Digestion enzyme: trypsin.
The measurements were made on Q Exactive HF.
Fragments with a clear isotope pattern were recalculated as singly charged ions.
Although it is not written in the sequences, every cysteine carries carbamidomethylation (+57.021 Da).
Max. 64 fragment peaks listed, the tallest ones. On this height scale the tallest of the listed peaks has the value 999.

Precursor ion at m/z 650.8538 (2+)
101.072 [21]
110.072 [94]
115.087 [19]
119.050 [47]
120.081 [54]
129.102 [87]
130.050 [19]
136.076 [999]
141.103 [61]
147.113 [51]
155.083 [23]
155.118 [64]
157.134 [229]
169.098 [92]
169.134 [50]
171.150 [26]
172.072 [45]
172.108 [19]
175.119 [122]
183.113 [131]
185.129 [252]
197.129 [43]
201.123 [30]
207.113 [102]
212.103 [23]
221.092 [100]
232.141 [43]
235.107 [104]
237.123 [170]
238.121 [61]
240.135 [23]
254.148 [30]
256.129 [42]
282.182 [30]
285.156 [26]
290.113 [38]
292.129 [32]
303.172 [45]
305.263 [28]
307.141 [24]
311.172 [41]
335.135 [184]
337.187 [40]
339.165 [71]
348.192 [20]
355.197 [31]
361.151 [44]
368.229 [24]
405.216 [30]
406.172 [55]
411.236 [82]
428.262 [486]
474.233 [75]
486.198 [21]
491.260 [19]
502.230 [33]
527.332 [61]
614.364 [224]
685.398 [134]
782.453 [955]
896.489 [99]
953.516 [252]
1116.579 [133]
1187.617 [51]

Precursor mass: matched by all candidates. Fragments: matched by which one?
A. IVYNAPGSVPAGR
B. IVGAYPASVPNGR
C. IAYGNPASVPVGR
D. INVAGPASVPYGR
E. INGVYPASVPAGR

Answer: C
Matches (b and y ions) = 4 for A, 3 for B, 14 for C, 3 for D and 5 for E.

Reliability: 0.99
Fragment assignments: imm Y = 136.08, internal-PA-CO = 141.10, a2 = 157.13, internal-PA = 169.10, internal-VP-CO = 169.13, internal-GN = 172.07, y1 = 175.12, b2 = 185.13, internal-VP = 197.13, internal-AY-CO = 207.11, internal-NP = 212.10, internal-YG = 221.09, y2 = 232.14, internal-AY = 235.11, internal-PAS-H2O = 238.12, internal-PVG = 254.15, internal-PAS = 256.13, internal-AYG = 292.13, internal-YGN = 335.14, b3 = 348.19, internal-PASV = 355.20, b4 = 405.22, internal-AYGN = 406.17, y4-NH3 = 411.24, y4 = 428.26, b5-NH3 = 502.23, y5 = 527.33, y6 = 614.36, y7 = 685.40, y8 = 782.45, y9 = 896.49, y10 = 953.52, y11 = 1116.58, y12 = 1187.62